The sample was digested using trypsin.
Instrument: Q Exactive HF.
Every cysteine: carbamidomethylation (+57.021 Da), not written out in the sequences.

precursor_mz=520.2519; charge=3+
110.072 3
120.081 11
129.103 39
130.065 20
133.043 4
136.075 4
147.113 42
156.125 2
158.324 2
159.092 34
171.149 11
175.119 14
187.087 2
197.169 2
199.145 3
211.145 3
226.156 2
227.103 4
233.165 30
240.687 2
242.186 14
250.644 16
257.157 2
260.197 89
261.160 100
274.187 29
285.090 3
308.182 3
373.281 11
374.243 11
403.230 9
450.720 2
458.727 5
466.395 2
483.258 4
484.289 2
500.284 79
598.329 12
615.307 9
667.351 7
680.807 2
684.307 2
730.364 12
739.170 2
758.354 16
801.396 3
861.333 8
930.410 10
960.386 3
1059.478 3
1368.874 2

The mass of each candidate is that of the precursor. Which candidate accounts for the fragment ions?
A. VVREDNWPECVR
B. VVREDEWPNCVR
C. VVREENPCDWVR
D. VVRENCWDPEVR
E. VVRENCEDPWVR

D: VVRENCWDPEVR.

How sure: 99%
Assigned peaks:
| m/z | ion |
|---|---|
| 133.04 | immonium C(cam) |
| 159.09 | immonium W |
| 171.15 | a2 |
| 175.12 | y1 |
| 199.15 | b2 |
| 250.64 | y4++ |
| 257.16 | y2-NH3 |
| 274.19 | y2 |
| 403.23 | y3 |
| 483.26 | y4-NH3 |
| 484.29 | b4 |
| 500.28 | y4 |
| 598.33 | b5 |
| 615.31 | y5 |
| 680.81 | y10++ |
| 684.31 | b11-NH3++ |
| 730.36 | a6 |
| 758.35 | b6 |
| 801.40 | y6 |
| 1059.48 | b8 |